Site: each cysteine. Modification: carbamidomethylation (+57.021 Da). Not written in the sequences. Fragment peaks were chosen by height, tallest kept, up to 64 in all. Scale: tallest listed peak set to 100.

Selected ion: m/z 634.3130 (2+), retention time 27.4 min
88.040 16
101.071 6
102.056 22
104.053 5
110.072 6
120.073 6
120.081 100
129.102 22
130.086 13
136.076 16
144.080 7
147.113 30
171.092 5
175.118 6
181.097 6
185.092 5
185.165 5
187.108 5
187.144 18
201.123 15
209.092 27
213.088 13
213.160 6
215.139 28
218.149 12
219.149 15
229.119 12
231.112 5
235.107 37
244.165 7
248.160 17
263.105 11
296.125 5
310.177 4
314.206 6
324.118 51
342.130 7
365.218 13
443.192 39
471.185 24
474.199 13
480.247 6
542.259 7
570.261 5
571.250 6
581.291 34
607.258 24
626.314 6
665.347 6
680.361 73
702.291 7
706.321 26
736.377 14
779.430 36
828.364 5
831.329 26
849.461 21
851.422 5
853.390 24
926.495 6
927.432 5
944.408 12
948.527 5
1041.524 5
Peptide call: EPDFVVTDFAK 99%
Cleavages seen: 9 of 10; Protein match: Ubiquitin-like modifier-activating enzyme 1 (UBA1, P22314); Protein's organism: Homo sapiens; Stretches of unproven order: E1-P2
Ions assigned: 120.081 [imm. F] | 680.361 [y6] | 324.118 [b3-H2O] | 779.430 [y7] | 581.291 [y5] | 147.113 [y1] | 209.092 [b2-H2O] | 471.185 [b4-H2O] | 129.102 [y1-H2O] | 102.056 [a1] | 88.040 [imm. D] | 201.123 [y2-NH3] | 365.218 [y3] | 130.086 [y1-NH3] | 213.088 [int. PD] | 218.149 [y2] | 342.130 [b3] | 926.495 [y8] | 480.247 [y4] | 570.261 [b5-H2O] | 1041.524 [y9] | 185.092 [int. PD-CO]

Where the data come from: Species of origin: Homo sapiens. Experimental condition: run type: fraction series; strain: Hep3B; material: cells; health: hepatocellular carcinoma; method: Q Exactive, data-dependent LC-MS/MS; fraction: fraction 24. Precursors were fragmented using HCD.